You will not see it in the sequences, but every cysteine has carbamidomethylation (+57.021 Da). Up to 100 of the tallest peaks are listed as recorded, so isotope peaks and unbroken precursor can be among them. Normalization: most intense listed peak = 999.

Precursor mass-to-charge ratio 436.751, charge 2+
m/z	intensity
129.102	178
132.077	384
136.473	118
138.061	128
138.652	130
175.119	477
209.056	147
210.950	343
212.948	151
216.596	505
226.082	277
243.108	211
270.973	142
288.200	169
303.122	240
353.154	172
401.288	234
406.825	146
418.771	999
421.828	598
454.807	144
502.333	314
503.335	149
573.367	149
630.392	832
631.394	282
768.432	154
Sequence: NQGATLLR - 99%
Modifications: none; Monoisotopic mass: 871.4876 Da; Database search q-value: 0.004; Source protein: Nephrocystin 3-like N-terminal domain-containing protein (KXV57_000471, A0A9P8N8D5); Observed mass: 871.487 Da
Annotation: y6 = 630.39; y1 = 175.12; y4 = 502.33; y6 iso1 = 631.39; b2-NH3 = 226.08; y3 = 401.29; b2 = 243.11; b4-H2O = 353.15; y2 = 288.20; y4 iso1 = 503.34; y5 = 573.37

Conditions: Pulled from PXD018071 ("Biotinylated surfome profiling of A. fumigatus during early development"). Species of origin: Aspergillus fumigatus CEA10. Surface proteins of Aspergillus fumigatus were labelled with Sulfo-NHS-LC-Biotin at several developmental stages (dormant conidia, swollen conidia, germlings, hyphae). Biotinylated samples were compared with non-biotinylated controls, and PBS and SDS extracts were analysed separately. Sample conditions: strain: CEA10; extract: SDS buffer extract. The digestion used trypsin. The peptides were measured on Q Exactive HF.